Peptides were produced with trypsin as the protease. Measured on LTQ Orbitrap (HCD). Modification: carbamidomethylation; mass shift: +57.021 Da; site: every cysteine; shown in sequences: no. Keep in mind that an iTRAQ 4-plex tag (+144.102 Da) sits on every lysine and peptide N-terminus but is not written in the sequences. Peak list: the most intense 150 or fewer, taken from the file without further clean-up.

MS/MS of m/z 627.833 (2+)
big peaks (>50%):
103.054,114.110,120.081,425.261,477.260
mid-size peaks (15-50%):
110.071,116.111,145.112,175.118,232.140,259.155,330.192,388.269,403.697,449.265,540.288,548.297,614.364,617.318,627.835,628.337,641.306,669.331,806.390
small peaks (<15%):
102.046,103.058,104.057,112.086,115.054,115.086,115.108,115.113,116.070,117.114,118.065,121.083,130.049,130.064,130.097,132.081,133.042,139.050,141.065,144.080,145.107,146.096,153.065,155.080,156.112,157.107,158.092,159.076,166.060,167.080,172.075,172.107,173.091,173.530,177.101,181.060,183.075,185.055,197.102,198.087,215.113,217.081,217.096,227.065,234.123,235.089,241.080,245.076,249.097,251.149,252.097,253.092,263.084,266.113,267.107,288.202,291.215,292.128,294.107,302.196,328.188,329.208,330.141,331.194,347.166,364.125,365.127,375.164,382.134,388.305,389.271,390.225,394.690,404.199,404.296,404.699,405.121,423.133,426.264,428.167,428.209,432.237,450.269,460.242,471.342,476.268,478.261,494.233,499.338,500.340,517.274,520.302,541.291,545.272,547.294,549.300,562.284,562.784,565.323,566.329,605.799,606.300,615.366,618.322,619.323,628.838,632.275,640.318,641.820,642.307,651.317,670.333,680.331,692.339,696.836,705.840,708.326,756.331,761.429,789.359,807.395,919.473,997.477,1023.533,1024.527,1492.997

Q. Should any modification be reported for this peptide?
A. Yes; deamidation on N7.

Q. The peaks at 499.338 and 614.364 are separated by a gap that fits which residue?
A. The match is aspartate (D): gap 115.026, residue mass 115.027.

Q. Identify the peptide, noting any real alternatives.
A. LLQDFFN(deam)GR
Assignment confidence: 99%

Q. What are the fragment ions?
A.
ion	m/z
y1	175.12
y2	232.14
y3	347.17
y4	494.23
y5	641.31
y6	756.33
y8	997.48
b3	499.34
b4	614.36
b5	761.43
b7	1023.53
y1-H2O	157.11
y1-NH3	158.09
y2-NH3	215.11
y3-NH3	330.14
a3	471.34
precursor 2+	627.84
immonium R-NH3	112.09
immonium F	120.08
reporter ion	114.11
reporter ion	115.11
reporter ion	115.11
reporter ion	116.11
reporter ion	117.11
immonium F 13C	121.08
b3 13C	500.34
b4 13C	615.37
precursor 2+ 13C	628.34
precursor 2+ 13C2	628.84
y5 13C	642.31

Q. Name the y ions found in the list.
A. y1, y2, y3, y4, y5, y6 and y8.

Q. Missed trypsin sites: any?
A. None were missed.

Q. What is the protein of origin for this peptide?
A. Heat shock 70 kDa protein 1A (HSPA1A, P0DMV8), residues 349 to 357.